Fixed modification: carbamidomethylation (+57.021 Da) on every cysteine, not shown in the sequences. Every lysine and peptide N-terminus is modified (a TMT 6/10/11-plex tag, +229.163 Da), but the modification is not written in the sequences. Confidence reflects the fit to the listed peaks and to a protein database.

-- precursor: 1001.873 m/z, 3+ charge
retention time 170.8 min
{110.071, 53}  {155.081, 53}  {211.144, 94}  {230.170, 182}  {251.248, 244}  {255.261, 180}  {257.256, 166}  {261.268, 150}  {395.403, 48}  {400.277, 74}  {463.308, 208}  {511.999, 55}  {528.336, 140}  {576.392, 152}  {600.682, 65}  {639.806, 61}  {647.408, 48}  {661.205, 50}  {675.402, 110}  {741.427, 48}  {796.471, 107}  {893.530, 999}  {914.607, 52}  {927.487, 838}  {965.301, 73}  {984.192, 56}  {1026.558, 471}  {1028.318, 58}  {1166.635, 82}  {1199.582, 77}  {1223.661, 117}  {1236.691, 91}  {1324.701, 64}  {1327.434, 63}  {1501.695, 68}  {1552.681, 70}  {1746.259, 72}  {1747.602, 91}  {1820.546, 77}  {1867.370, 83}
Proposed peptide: VAQFHDVPLLSNETGCLPGYISK
Confidence in the match: very strong
Lower-ranked matches: none
Modifications: only the fixed ones | Formula: C130[13C]8H217N31[15N]2O39S | Intensity explained: 67% | Bond coverage: 13 of 22 | Residues whose order the peaks leave open: V1-A2, H5-D6, P8-L9, L10-E13, C16-L17, G19-Y20, S22-K23
Matched peaks: 110.07 is Imm-H | 155.08 is internal PG | 211.14 is internal PL | 230.17 is tag ion | 400.28 is b2+ | 463.31 is y2+ | 528.34 is b3+ | 576.39 is y3+ | 647.41 is a4+ | 675.40 is b4+ | 796.47 is y5+ | 893.53 is y6+ | 927.49 is b6+ | 1026.56 is b7+ | 1166.64 is y8+ | 1223.66 is y9+ | 1236.69 is b9+ | 1324.70 is y10+

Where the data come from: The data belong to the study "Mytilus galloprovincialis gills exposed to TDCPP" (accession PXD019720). The material is from Mytilus galloprovincialis. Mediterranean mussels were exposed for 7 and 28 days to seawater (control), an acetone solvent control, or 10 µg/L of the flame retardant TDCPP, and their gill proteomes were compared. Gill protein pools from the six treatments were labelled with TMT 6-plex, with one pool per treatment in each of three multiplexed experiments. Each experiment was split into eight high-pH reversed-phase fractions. Experimental condition: run type: fraction series; material: gills; mixed conditions: control, solvent control (acetone) and TDCPP 10 µg/L at 7 and 28 days; extract: high pH reversed-phase peptide fraction; fraction: fraction 6. Digestion enzyme: trypsin. The experiment used LTQ Orbitrap Elite as its mass spectrometer.